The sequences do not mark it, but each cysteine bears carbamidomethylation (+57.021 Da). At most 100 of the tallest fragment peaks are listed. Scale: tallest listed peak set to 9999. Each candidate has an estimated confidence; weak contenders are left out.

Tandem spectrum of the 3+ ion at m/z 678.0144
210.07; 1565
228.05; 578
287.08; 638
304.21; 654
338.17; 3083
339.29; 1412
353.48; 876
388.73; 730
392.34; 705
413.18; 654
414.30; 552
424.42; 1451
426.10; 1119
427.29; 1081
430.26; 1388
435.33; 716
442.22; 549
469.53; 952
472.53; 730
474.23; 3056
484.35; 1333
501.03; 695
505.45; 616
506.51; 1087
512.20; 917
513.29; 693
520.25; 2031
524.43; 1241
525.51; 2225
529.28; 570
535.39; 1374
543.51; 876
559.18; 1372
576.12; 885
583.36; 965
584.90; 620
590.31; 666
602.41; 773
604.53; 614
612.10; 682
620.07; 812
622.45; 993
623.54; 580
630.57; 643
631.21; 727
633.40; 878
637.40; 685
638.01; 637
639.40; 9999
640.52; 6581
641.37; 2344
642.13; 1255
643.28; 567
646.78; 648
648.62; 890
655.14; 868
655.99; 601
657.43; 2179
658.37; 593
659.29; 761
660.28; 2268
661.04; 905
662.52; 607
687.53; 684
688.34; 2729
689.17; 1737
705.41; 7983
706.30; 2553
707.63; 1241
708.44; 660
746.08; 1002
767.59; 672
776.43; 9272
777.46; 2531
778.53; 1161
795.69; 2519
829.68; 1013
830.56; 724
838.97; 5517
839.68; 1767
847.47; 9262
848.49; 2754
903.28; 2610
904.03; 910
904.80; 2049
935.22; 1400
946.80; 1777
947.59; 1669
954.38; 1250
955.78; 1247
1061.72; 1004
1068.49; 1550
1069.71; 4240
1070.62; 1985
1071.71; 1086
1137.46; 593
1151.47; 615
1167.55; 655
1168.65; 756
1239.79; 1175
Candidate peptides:
- QVKSVDQGEDVAAGKQSSAK, secure
Theoretical neutral mass: 2031.0233 Da | Precursor error: -0.9 ppm | Matched intensity: 46% | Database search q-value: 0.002 | From protein: PDZ domain-containing protein 8 (Pdzd8, B9EJ80) | Protein's organism: Mus musculus | Neutral mass: 2031.021 Da | Residues the ladder does not order: Q1-V2, Q7-D10, G14-K15, S17-K20
Explained peaks: b2 at 228.05, b3-H2O at 338.17, y8++ at 388.73, y4 at 392.34, y9++ at 424.42, y10++ at 474.23, y5 at 520.25, b6-H2O at 639.40, b6 at 657.43, b6 isotope at 658.37, y14++ or y7-NH3 at 688.34, y7 at 705.41, y7 isotope at 706.30, y15++ at 746.08, y8 at 776.43, y8 isotope at 777.46, y16++ at 795.69, y17++ at 838.97, y9 at 847.47, y9 isotope at 848.49, y18++ at 903.28, b10-H2O at 1068.49, b11-H2O at 1167.55

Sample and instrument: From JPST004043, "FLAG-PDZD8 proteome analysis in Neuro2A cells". Material from Mus musculus was analysed. Sample details: strain: Neuro2A; material: anti-FLAG immunoprecipitate from whole cell extract; extract: anti-FLAG affinity purification, SDS-PAGE. The protein sample was treated with trypsin for digestion. Data acquired on LTQ Orbitrap. Expect fragment mass errors of up to 0.5 m/z.